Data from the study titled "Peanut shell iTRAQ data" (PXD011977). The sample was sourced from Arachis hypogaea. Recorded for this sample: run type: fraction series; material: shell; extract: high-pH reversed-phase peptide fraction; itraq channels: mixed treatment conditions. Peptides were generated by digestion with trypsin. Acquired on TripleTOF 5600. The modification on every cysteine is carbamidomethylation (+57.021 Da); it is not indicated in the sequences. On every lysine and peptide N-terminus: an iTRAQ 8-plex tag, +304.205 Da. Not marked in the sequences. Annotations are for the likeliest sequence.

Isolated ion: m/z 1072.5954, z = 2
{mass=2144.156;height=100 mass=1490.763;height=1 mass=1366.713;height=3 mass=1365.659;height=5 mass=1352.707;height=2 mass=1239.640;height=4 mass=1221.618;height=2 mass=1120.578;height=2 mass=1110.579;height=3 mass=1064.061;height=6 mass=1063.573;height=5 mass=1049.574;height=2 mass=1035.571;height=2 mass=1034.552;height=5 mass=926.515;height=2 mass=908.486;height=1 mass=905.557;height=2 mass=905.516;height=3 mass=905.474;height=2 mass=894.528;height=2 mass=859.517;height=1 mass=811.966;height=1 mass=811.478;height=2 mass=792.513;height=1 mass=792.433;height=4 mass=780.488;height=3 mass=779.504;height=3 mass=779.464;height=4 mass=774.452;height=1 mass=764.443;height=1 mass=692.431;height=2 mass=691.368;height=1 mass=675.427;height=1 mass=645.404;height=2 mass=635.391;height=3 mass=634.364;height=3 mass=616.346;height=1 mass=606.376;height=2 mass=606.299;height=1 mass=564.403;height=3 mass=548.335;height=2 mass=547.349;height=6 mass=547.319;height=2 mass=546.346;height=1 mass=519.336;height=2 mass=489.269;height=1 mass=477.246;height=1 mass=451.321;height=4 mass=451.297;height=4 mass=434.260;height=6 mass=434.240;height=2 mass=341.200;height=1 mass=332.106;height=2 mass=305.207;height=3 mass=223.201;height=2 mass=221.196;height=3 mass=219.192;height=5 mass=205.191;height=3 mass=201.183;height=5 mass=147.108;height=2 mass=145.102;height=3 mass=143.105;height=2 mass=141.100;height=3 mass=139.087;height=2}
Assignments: y1+ +K 451.321, y2+ +L 564.403, y4+ +SQ 779.504, y5+ +D 894.528, y7+ +SE 1110.579, y8+ +E 1239.640, y9+ +L 1352.707, b1+ +E 434.260, b2+ +L 547.349, b3+ +S 634.364, b5+ +GT 792.433, b6+ +L 905.516, b7+ +E 1034.552, b10+ +SED 1365.659, y3-NH3+ 675.427, y8-H2O+ 1221.618, a2+ 519.336, a3+ 606.376, a5+ 764.443, prec-H2O++ 1063.573, prec-NH3++ 1064.061, prec+ 2144.156, internal-SED 332.106
Leading candidate: ELSGTLESEDSQLK
Assignment confidence: 99%
Modifications: only the fixed ones
Molecular formula: C77[13C]14H154N22[15N]2O34
Theoretical neutral mass: 2143.1470 Da
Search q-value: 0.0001
Order not fixed by the main ion series: G4-T5, S8-E9, S11-Q12